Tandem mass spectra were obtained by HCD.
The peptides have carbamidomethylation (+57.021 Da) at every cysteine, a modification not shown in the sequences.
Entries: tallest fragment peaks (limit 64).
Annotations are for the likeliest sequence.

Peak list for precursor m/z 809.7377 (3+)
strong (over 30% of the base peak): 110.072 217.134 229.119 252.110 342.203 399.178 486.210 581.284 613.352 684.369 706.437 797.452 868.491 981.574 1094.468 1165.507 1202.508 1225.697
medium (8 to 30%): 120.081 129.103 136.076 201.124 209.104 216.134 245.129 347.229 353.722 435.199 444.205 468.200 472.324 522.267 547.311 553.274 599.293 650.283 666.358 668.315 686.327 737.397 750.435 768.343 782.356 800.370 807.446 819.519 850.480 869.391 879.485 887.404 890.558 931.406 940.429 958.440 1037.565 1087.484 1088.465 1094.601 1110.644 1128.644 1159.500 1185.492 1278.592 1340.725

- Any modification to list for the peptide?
  The answer is yes: carbamylation on the N-terminus.

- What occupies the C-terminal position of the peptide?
  L/I, that is, leucine or isoleucine.

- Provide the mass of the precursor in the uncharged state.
  Result 2426.191 Da; calc: (m/z − 1.00728) × 3.

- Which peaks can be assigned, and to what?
  * 110.072 = imm(H)
* 120.081 = imm(F)
* 201.124 = internal SI
* 209.104 = internal HA
* 216.134 = internal SK
* 217.134 = internal PF-CO
* 245.129 = internal PF
* 252.110 = b2
* 347.229 = y3
* 399.178 = b3
* 435.199 = b8-H2O 2+
* 444.205 = b8 2+
* 468.200 = b4-H2O
* 486.210 = b4
* 547.311 = y5
* 581.284 = b5-H2O
* 599.293 = b5
* 613.352 = y11 2+
* 650.283 = b12 2+
* 666.358 = y6-H2O
* 668.315 = b6-H2O
* 684.369 = y6
* 686.327 = b6
* 782.356 = b7-H2O
* 797.452 = y7
* 800.370 = b7
* 850.480 = y8-H2O
* 868.491 = y8
* 869.391 = b8-H2O
* 887.404 = b8
* 940.429 = b9-H2O
* 958.440 = b9
* 981.574 = y9
* 1087.484 = b10
* 1128.644 = y10
* 1185.492 = b11-NH3
* 1202.508 = b11
* 1225.697 = y11
* 1340.725 = y12

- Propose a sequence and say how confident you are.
  (carb)-AHFSISNSAEDPFIAIHAESKL
Assignment confidence: 0.99
Other possibilities: nothing close

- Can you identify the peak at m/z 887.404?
  That peak, m/z 887.404, is b8: the first 8 residues (AHFSISNS), charge 1+.

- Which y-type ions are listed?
  y3, y5, y6, y7, y8, y9, y10, y11 and y12.

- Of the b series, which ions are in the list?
  b2, b3, b4, b5, b6, b7, b8, b9, b10, b11 and b12.

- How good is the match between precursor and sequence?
  theoretical_mz=809.7362; error=+1.9 ppm.